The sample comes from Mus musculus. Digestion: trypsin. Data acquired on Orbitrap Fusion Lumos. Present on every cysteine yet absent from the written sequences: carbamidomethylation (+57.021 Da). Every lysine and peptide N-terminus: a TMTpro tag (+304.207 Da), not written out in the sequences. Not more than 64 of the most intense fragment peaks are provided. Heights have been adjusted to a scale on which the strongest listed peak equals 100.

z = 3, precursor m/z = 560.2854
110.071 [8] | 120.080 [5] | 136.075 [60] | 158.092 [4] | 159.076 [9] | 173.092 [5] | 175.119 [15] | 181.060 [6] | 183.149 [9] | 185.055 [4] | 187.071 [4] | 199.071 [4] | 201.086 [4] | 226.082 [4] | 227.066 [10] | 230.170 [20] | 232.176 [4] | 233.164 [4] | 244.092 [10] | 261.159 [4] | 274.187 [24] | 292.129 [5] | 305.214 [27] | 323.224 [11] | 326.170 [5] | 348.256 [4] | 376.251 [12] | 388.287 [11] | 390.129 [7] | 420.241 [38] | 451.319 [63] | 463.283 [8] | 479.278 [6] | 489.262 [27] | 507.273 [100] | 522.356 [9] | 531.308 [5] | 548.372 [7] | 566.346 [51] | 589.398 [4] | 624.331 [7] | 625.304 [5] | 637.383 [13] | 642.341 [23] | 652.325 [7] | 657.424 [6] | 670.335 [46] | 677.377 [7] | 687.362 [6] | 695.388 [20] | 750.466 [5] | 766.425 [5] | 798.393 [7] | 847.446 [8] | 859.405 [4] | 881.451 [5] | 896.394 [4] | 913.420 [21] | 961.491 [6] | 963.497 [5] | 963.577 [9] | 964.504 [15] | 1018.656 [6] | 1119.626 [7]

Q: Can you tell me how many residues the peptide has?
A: Peptide length = 9 residues.

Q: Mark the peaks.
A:
451.319 → y1 +K
566.346 → y2 +D
695.388 → y3 +E
766.425 → y4 +A
881.451 → y5 +D
420.241 → b1 +N(+0.98)
507.273 → b2 +S
670.335 → b3 +Y
798.393 → b4 +Q
913.420 → b5 +D
677.377 → y3-18
489.262 → b2-18
652.325 → b3-18
896.394 → b5-17
479.278 → a2
642.341 → a3
159.076 → int. DA-28
173.092 → int. AE-28
187.071 → int. DA
201.086 → int. AE
244.092 → int. QD
292.129 → int. YQ
136.075 → imm. Y
305.214 → intact tag

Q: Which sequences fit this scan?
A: N(+0.98)SYQDAEDK (very strong, 99%)

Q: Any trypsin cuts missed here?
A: Zero missed sites.